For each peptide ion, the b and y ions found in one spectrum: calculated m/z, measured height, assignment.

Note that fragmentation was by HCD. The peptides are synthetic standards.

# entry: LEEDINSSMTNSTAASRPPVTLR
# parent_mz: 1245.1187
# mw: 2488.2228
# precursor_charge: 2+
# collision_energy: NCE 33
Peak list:
#1 682.4246	100 y6
#2 175.1190	62 y1
#3 1002.0206	40 y19^2
#4 487.2035	35 b4
#5 243.1339	30 b2
#6 389.2507	11 y3
#7 1807.8126	8 b17
#8 1059.5341	7 y20^2
#9 288.2030	6 y2
#10 888.4571	6 y17^2
#11 585.3719	5 y5

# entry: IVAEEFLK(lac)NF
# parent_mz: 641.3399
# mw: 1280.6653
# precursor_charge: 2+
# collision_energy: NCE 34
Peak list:
#1 213.1598	100 b2
#2 689.3505	76 b6
#3 280.1292	73 y2
#4 166.0863	72 y1
#5 802.4345	29 b7
#6 480.2453	29 y3
#7 542.2820	27 b5
#8 284.1969	25 b3
#9 413.2395	18 b4
#10 1002.5506	4 b8
#11 435.2238	4 y6^2

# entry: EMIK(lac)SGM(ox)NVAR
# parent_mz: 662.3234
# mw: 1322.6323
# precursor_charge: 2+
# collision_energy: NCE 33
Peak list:
#1 750.3563	100 y7
#2 950.4724	55 y8
#3 261.0904	40 b2
#4 663.3243	31 y6
#5 1063.5564	18 y9
#6 475.7398	13 y8^2
#7 246.1561	13 y2
#8 175.1190	10 y1
#9 459.2674	6 y4
#10 532.2819	6 y9^2
#11 345.2245	4 y3
#12 374.1744	4 b3
#13 606.3028	3 y5
#14 574.2905	1 b4
#15 1194.5969	1 y10
#16 597.8021	1 y10^2
#17 332.1658	1 y6^2
#18 661.3225	1 b5

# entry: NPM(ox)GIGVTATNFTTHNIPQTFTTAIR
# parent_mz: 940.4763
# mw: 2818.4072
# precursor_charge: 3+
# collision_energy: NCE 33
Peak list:
#1 1034.5629	100 y9
#2 1261.6899	19 y11
#3 1146.0925	17 y21^2
#4 1147.6470	15 y10
#5 175.1190	14 y1
#6 1398.7488	14 y12
#7 1231.1454	12 y23^2
#8 416.1598	11 b4
#9 1068.0476	10 y19^2
#10 212.1030	9 b2
#11 1499.7965	7 y13
#12 1017.5238	6 y18^2
#13 529.2439	6 b5
#14 779.8696	5 b15^2
#15 931.4814	5 y16^2
#16 809.4516	5 y7
#17 708.4039	4 y6
#18 982.0052	4 y17^2
#19 359.1384	4 b3
#20 1117.5818	4 y20^2
#21 561.3355	3 y5
#22 1600.8442	3 y14
#23 288.2030	3 y2
#24 699.8781	3 y12^2
#25 586.2654	3 b6
#26 359.2401	3 y3
#27 1202.6346	2 y22^2
#28 517.7851	2 y9^2

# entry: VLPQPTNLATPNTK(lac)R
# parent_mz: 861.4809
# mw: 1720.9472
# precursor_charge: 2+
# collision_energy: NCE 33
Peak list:
#1 1284.6907	100 y11
#2 859.4632	30 y7
#3 687.3784	29 y5
#4 788.4261	23 y6
#5 175.1190	22 y1
#6 642.8489	11 y11^2
#7 1086.5902	11 y9
#8 1509.8020	9 y13
#9 972.5472	9 y8
#10 755.4046	9 y13^2
#11 1187.6378	8 y10
#12 213.1598	4 b2
#13 1412.7493	4 y12